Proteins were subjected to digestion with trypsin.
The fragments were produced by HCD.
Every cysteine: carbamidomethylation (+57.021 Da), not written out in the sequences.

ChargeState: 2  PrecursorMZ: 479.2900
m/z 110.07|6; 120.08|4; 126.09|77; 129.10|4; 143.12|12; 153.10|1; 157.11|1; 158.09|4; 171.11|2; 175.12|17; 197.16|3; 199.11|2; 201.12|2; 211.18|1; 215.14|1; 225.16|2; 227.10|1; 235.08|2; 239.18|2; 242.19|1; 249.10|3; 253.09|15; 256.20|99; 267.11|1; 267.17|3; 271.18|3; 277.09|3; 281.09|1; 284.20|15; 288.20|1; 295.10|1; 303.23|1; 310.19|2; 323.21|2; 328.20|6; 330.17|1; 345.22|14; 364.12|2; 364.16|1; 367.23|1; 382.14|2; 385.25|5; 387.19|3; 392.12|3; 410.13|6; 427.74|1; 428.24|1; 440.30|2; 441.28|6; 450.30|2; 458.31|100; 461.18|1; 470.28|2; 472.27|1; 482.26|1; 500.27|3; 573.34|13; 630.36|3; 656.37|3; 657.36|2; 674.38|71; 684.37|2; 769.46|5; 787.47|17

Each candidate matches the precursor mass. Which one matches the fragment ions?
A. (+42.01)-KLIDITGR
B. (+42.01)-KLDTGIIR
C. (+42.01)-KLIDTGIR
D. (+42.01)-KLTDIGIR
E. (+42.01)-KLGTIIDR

D = (+42.01)-KLTDIGIR. Matched b and y fragment ions: 5 for A, 8 for B, 7 for C, 11 for D and 5 for E.

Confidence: 99%
Annotated peaks:
| m/z | ion |
|---|---|
| 175.12 | y1 |
| 288.20 | y2 |
| 345.22 | y3 |
| 458.31 | y4 |
| 573.34 | y5 |
| 674.38 | y6 |
| 787.47 | y7 |
| 171.11 | b1 |
| 284.20 | b2 |
| 385.25 | b3 |
| 500.27 | b4 |
| 157.11 | y1-H2O |
| 158.09 | y1-NH3 |
| 271.18 | y2-NH3 |
| 328.20 | y3-NH3 |
| 440.30 | y4-H2O |
| 441.28 | y4-NH3 |
| 656.37 | y6-H2O |
| 657.36 | y6-NH3 |
| 769.46 | y7-H2O |
| 267.17 | b2-NH3 |
| 367.23 | b3-H2O |
| 482.26 | b4-H2O |
| 143.12 | a1 |
| 256.20 | a2 |
| 472.27 | a4 |
| 470.28 | p-H2O++ |
| 215.14 | internal-LT |
| 330.17 | internal-LTD |
| 387.19 | internal-TDIG |